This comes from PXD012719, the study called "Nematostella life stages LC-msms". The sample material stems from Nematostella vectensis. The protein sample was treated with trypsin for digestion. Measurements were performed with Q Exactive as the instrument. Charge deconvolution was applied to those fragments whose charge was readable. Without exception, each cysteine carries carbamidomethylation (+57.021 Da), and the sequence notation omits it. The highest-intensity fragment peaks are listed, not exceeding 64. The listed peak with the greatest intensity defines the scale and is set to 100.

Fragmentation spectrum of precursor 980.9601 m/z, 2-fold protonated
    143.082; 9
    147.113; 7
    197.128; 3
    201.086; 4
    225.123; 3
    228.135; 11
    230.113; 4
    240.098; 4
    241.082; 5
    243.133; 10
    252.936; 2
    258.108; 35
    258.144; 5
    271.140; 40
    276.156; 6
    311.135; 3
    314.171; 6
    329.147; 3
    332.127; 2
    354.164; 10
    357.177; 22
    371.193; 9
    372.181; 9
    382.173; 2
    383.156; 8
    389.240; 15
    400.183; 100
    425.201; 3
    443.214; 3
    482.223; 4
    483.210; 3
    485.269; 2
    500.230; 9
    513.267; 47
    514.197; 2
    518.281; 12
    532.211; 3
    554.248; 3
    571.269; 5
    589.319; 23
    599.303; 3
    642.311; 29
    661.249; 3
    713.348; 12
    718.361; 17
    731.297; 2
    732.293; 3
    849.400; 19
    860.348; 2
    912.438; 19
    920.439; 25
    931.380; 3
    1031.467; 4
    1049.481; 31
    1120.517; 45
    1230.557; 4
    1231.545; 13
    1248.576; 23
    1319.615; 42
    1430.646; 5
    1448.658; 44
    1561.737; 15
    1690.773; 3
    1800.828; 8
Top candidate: (carb)-VQELEAQAEAMEAELEK (confidence 90%)
Mods: carbamylation on the N-terminus | Formula: C81H133N21O33S | Monoisotopic mass: 1959.9095 Da | Precursor error: -2.0 ppm | Matched intensity: 87% | Cleavages seen: 16 of 16 | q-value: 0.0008 | Observed mass: 1959.906 Da | Residues the ladder does not order: none
Peak annotations:
- 143.082: b1
- 147.113: y1
- 201.086: EA internal
- 225.123: EL-H2O internal
- 230.113: QE-CO internal
- 240.098: QE-H2O internal
- 243.133: EL internal
- 258.108: QE internal
- 258.144: y2-H2O
- 271.140: b2
- 276.156: y2
- 311.135: EAQ-H2O internal
- 314.171: LEA internal
- 329.147: EAQ internal
- 332.127: EAM internal
- 371.193: QEL internal
- 382.173: b3-H2O
- 383.156: b3-NH3
- 389.240: y3
- 400.183: b3
- 443.214: ELEA internal
- 485.269: a4
- 513.267: b4
- 518.281: y4
- 589.319: y5
- 642.311: b5
- 713.348: b6
- 718.361: y6
- 849.400: y7
- 912.438: b8
- 920.439: y8
- 1031.467: y9-H2O
- 1049.481: y9
- 1120.517: y10
- 1230.557: y11-H2O
- 1231.545: y11-NH3
- 1248.576: y11
- 1319.615: y12
- 1430.646: y13-H2O
- 1448.658: y13
- 1561.737: y14
- 1690.773: y15
- 1800.828: y16-H2O